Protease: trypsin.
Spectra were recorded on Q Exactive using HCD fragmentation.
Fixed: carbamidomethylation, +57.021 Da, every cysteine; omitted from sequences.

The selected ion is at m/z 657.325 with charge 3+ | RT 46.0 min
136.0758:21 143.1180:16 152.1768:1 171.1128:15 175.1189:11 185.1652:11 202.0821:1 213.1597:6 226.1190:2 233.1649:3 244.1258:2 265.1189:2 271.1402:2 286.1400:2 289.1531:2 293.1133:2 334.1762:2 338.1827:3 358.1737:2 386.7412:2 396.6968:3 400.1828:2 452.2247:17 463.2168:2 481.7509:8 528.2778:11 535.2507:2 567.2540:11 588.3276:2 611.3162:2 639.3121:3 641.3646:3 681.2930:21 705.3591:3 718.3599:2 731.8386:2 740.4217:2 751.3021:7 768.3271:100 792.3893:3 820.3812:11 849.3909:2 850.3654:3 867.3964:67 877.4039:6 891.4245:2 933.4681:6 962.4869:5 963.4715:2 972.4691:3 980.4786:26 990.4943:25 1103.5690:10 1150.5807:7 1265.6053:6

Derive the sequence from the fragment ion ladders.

The precursor ion (m/z 657.325, charge 3+) has a neutral mass of 1968.953 Da.

y fragments, read from the C-terminus, starting with one water and one proton (19.018):
y1 175.1189: +156.1011 = R
y2 338.1827: +163.0638 = Y
y3 452.2247: +114.0420 = N
y4 567.2540: +115.0293 = D
y5 681.2930: +114.0390 = N
y6 768.3271: +87.0341 = S
y7 867.3964: +99.0693 = V
y8 980.4786: +113.0822 = L/I
y10 1150.5807: +170.1021 = a gap that may be A + V, or G + L/I (this step gives no order)
y11 1265.6053: +115.0246 = D
Final y -> MH+: 704.36 = an unread stretch

b ladder as read from the N-terminus, with a proton (1.007) as the base:
b2 171.1128: +170.1055 = a gap that may be A + V, or G + L/I (this step gives no order)
b3 334.1762: +163.0634 = Y
b4 463.2168: +129.0406 = E
b? 705.3591: +242.1423 = a gap that may be E + L/I, or K + N (this step gives no order)
b? 820.3812: +115.0221 = D
b? 877.4039: +57.0227 = G
b? 990.4943: +113.0904 = L/I
b? 1103.5690: +113.0747 = L/I

From these steps alone: [gap 170.1055]YE[gap 242.1423]DGLLVSNDNYR. L stands for leucine or isoleucine, which have the same mass.

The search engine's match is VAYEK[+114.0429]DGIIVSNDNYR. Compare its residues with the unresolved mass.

- VA: calculated 170.106, observed 170.1055
- K[+114.0429]: calculated 242.138, observed 242.1423
Peptide mass: 1968.954 Da (calculated).

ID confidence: 99%
Peak identities: 136.0758 (imm(Y)); 143.1180 (a2); 171.1128 (b2); 175.1189 (y1); 185.1652 (IV-CO internal); 202.0821 (SN internal); 213.1597 (IV internal); 265.1189 (YE-CO internal); 286.1400 (DGI internal); 293.1133 (YE internal); 334.1762 (b3); 338.1827 (y2); 358.1737 (K[+114.0429]D internal); 452.2247 (y3); 463.2168 (b4); 528.2778 (K[+114.0429]DGI internal); 535.2507 (YEK[+114.0429] internal); 567.2540 (y4); 681.2930 (y5); 705.3591 (b5); 751.3021 (y6-NH3); 768.3271 (y6); 792.3893 (a6); 820.3812 (b6); 849.3909 (y7-H2O); 850.3654 (y7-NH3); 867.3964 (y7); 877.4039 (b7); 891.4245 (y14-H2O^2); 962.4869 (a8); 972.4691 (b8-H2O); 980.4786 (y8); 990.4943 (b8); 1103.5690 (b9); 1150.5807 (y10); 1265.6053 (y11)